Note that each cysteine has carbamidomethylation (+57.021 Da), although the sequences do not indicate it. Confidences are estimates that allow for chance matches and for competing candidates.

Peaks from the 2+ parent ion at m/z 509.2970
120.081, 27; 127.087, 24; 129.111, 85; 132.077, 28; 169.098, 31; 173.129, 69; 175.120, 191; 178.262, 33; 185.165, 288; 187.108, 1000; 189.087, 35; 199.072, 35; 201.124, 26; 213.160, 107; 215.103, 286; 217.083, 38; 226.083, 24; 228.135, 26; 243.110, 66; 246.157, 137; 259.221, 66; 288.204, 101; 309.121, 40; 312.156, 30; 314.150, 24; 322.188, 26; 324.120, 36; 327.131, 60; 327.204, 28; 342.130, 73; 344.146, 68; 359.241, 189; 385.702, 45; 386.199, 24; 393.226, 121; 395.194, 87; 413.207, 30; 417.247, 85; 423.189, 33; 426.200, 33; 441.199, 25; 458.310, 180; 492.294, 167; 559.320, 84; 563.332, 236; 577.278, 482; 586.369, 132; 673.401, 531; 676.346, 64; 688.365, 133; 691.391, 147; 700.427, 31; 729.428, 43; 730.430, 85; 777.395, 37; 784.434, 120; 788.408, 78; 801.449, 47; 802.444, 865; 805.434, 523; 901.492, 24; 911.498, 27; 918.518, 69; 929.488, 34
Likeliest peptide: VLNQAVAFR
Confidence: 0.99
Also possible: none found
Molecular formula: C46H76N14O12 | Precursor mass error: +2.7 ppm | Backbone bonds with an ion: 8 of 8 | Taxon: Rhizobium etli | Measured neutral mass: 1016.579 Da | Cleavage: one end was not made by the enzyme | Order taken from the database: none
Fragment ions:
y1: 175.120
y2: 322.188
y3: 393.226
y4: 492.294
y5: 563.332
y6: 691.391
y7: 805.434
y8: 918.518
b2: 213.160
b3: 327.204
y7-17: 788.408
y8-17: 901.492
a2: 185.165
F immonium: 120.081

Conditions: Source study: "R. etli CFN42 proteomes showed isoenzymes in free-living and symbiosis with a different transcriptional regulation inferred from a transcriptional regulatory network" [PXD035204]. Sample from Rhizobium etli CFN 42. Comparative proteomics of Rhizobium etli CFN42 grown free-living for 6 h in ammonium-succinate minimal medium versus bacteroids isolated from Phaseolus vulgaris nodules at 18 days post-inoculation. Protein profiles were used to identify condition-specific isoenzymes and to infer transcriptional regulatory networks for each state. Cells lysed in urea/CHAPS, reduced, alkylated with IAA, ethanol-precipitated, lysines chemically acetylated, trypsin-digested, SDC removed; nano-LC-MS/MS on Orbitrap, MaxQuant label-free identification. Sample details: strain: CFN42; material: free-living cells; setting: free-living culture; time: 6 h growth; medium: minimal medium with ammonium chloride and succinate. Enzyme: trypsin. Run on LTQ, fragmented with HCD.